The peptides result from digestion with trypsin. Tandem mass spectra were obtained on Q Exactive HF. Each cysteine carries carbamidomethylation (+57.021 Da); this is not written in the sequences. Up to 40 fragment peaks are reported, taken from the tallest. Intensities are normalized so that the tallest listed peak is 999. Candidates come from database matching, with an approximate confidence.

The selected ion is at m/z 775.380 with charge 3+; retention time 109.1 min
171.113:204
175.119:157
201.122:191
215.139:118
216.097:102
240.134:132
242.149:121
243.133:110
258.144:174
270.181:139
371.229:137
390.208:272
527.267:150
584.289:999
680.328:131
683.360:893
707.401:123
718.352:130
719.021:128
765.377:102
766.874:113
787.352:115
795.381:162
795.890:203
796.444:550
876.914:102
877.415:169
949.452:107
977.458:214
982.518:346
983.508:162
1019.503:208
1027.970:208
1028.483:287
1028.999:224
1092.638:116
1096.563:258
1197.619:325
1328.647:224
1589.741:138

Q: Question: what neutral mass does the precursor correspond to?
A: The expression (m/z − 1.00728) × 3 evaluates to 2323.118 Da.

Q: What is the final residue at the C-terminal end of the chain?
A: R = arginine.

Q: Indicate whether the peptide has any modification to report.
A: None.

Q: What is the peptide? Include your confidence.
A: LGVTGGSYGGFMTNWIVGHTNR, 0.99

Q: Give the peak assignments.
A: 584.289: y5, 683.360: y6, 796.444: y7, 982.518: y8, 1197.619: y10, 390.208: y3, 1096.563: y9, 1328.647: y11, 977.458: y18 2+, 1027.970: y19 2+, 171.113: b2, 795.890: y14 2+ 13C, 201.122: internal VT, 258.144: internal GVT, 877.415: y15 2+ 13C, 795.381: y14 2+, 175.119: y1, 527.267: y4, 270.181: b3, 1589.741: y14, 371.229: b4, 240.134: internal GVT-H2O, 766.874: y13 2+, 876.914: y15 2+, 216.097: internal TN

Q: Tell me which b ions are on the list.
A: b2, b3 and b4.

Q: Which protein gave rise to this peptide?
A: Acylaminoacyl-peptidase (BATR1942_13940, A0ABM5M0R1), residues 513 to 534.

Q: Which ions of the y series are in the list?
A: y1, y3, y4, y5, y6, y7, y8, y9, y10, y11, y13, y14, y15, y18 and y19.